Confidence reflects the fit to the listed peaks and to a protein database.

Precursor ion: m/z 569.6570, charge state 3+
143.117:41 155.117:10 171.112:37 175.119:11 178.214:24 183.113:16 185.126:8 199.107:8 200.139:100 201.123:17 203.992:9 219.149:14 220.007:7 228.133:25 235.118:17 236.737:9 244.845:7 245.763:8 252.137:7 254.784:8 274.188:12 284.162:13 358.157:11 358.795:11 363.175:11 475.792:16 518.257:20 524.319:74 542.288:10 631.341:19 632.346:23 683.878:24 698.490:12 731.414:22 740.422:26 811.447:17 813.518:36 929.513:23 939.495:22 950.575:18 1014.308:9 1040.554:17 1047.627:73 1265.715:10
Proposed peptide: NLLTSMPHDAIILLR
Estimated confidence: 99%
Alternative assignments: none close
Mods: none | Chemical formula: C76H131N21O21S | Monoisotopic mass: 1705.9549 Da | Precursor error: -3.4 ppm | Explained intensity: 51% | Bonds covered: 7 of 14 | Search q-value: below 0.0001 | Residues the ladder does not order: N1-L2, T4-M6, A10-L14
Fragment assignments: 175.12 is y1, 185.13 is internal-AI, 200.14 is a2, 228.13 is b2, 235.12 is internal-PH, 475.79 is y8^2, 524.32 is y9^2, 683.88 is y12^2, 698.49 is y6, 731.41 is y13-18^2, 740.42 is y13^2, 813.52 is y7, 950.58 is y8, 1047.63 is y9

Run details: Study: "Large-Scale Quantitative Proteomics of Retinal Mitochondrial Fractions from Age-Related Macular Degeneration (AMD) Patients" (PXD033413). Sample: Homo sapiens. Sample conditions: material: retinal pigment epithelium, organelle-enriched fraction; clinical group: early AMD (Minnesota Grading System stage 2). Digestion: trypsin. The data come from Orbitrap Fusion Lumos.